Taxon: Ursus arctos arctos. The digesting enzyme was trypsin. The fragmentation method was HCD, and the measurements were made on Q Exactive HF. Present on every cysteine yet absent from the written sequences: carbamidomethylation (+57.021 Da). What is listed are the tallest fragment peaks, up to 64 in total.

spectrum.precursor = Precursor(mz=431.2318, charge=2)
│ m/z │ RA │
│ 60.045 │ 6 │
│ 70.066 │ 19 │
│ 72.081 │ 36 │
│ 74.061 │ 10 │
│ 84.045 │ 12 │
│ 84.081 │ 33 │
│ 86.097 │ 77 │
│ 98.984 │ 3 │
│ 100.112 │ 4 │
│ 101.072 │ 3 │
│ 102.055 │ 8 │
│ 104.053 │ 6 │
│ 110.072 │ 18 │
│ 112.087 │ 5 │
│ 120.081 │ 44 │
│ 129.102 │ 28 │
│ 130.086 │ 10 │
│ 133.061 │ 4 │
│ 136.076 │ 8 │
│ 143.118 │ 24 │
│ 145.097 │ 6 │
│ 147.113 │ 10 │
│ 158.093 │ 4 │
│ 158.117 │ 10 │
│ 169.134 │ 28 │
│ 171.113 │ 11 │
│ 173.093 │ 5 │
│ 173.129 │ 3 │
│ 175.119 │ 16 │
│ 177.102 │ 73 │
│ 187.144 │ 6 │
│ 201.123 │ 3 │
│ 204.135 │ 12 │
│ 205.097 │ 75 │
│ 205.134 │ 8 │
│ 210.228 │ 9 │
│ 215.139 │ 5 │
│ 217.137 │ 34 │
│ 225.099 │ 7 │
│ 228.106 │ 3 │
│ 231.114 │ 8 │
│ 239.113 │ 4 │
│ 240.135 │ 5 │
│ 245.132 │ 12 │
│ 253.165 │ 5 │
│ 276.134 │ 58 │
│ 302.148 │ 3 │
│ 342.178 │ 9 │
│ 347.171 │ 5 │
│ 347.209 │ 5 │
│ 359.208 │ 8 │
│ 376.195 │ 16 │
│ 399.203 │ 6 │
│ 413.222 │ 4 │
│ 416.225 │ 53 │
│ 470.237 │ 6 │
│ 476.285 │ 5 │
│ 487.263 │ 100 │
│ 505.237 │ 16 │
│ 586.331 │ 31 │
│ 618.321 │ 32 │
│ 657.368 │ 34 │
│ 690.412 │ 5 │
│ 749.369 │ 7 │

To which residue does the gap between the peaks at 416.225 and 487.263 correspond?
For a gap of 71.038, the match is alanine (A), with residue mass 71.037.

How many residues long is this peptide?
9 amino acid residues.

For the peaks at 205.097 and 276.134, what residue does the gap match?
Gap 71.037: alanine (A), residue mass 71.037.

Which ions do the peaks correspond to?
175.12 y1 +R
359.21 y3 +PS
416.23 y4 +G
487.26 y5 +A
586.33 y6 +V
657.37 y7 +A
205.10 b2 +GF
276.13 b3 +A
158.09 y1-NH3
342.18 y3-NH3
399.20 y4-NH3
470.24 y5-NH3
177.10 a2
143.12 AV-CO internal
171.11 AV internal
60.05 Imm-S
70.07 Imm-P
72.08 Imm-V
112.09 Imm-R-NH3
120.08 Imm-F

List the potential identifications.
GFAVAGPSR 99%

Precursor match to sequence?
Against the calculated m/z of 431.2325, the error is -1.6 ppm.

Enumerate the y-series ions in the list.
y1, y3, y4, y5, y6 and y7.